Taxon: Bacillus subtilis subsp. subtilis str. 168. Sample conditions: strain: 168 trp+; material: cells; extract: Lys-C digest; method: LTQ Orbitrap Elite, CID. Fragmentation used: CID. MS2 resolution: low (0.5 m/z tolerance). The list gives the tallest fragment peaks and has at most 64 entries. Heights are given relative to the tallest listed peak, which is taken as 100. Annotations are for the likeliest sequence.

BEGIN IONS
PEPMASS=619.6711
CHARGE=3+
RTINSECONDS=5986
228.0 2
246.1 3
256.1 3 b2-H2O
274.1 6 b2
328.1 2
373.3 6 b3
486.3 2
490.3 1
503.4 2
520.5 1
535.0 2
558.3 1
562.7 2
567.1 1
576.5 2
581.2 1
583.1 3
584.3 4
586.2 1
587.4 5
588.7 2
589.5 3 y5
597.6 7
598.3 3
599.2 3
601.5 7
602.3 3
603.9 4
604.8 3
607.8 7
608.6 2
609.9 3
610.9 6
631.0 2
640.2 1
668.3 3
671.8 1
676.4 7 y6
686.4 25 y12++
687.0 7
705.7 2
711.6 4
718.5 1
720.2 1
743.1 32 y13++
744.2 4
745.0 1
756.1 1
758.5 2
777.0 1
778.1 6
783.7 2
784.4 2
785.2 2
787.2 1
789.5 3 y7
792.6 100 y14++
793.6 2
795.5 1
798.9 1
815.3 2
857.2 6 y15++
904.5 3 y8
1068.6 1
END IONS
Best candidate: (cam)-SEVLPRDVDLSVELTK
Chance of being right: 85%
Modified residues: carbamidomethylation on the N-terminus; Theoretical neutral mass: 1855.9891 Da; Bonds covered: 8 of 15; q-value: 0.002; Source protein: Inosine-5'-monophosphate dehydrogenase (guaB, P21879); Location: 23-38; Neutral mass: 1855.991 Da